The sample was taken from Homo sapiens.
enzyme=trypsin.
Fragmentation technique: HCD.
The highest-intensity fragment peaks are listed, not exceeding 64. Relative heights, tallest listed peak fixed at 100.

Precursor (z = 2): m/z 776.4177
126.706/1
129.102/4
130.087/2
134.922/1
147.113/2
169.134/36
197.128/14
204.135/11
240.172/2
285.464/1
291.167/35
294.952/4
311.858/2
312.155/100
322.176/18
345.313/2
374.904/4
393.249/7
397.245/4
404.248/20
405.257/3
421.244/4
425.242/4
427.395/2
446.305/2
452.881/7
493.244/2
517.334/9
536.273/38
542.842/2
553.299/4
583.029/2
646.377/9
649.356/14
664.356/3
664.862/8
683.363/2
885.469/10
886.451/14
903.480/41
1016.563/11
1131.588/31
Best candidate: (-17.03)-QLPVDIQEEILSGK (99%)
Mods: cyclisation to pyroglutamate on the N-terminus; Monoisotopic mass: 1550.8192 Da; Mass error: +1.1 ppm; Explained intensity: 82%; Backbone bonds with an ion: 11 of 13; Protein: DNA polymerase iota (POLI, Q9UNA4); Position in protein: 534-547; Organism: Homo sapiens; Precursor neutral mass: 1550.821 Da; Order taken from the database: Q1-L2, Q7-E8
Fragment annotation:
126.706/1 <unassigned>
129.102/4 <y1-H2O>
130.087/2 <y1-NH3>
134.922/1 <unassigned>
147.113/2 <y1>
169.134/36 <unassigned>
197.128/14 <a2>
204.135/11 <y2>
240.172/2 <unassigned>
285.464/1 <unassigned>
291.167/35 <y3>
294.952/4 <unassigned>
311.858/2 <unassigned>
312.155/100 <internal-PVD>
322.176/18 <b3>
345.313/2 <unassigned>
374.904/4 <unassigned>
393.249/7 <a4>
397.245/4 <unassigned>
404.248/20 <y4>
405.257/3 <unassigned>
421.244/4 <b4>
425.242/4 <internal-LPVD>
427.395/2 <unassigned>
446.305/2 <unassigned>
452.881/7 <unassigned>
493.244/2 <unassigned>
517.334/9 <y5>
536.273/38 <b5>
542.842/2 <unassigned>
553.299/4 <internal-PVDIQ>
583.029/2 <unassigned>
646.377/9 <y6>
649.356/14 <b6>
664.356/3 <y12^2+>
664.862/8 <unassigned>
683.363/2 <unassigned>
885.469/10 <y8-H2O>
886.451/14 <y8-NH3>
903.480/41 <y8>
1016.563/11 <y9>
1131.588/31 <y10>